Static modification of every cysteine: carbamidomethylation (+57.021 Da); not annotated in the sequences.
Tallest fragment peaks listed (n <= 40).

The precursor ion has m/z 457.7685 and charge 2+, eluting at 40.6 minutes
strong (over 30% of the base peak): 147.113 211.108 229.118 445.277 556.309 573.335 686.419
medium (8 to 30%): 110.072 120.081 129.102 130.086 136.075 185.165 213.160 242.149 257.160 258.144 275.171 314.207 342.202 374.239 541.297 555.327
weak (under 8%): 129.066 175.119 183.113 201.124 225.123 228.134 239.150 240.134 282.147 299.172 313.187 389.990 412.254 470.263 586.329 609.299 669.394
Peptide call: (ac)-SVLQAVQK (leaning, 70%) / (ac)-SVIQAVQK (doubtful, 25%)
I/L variants: identical fragment masses.
Observed mass: 913.522 Da
Labelled peaks, taking the likeliest candidate:
129.102	y1-H2O
130.086	y1-NH3
147.113	y1
185.165	int VL-CO
201.124	a2
211.108	b2-H2O
213.160	int VL
228.134	int VQ
229.118	b2
242.149	int LQ
257.160	y2-H2O
258.144	y2-NH3
275.171	y2
299.172	int QAV
313.187	int LQA
314.207	a3
342.202	b3
374.239	y3
412.254	int VLQA
445.277	y4
470.263	b4
541.297	b5
556.309	y5-NH3
573.335	y5
669.394	y6-NH3
686.419	y6

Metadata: The sample material stems from Homo sapiens. Protein cleavage by trypsin. Fragmentation technique: HCD.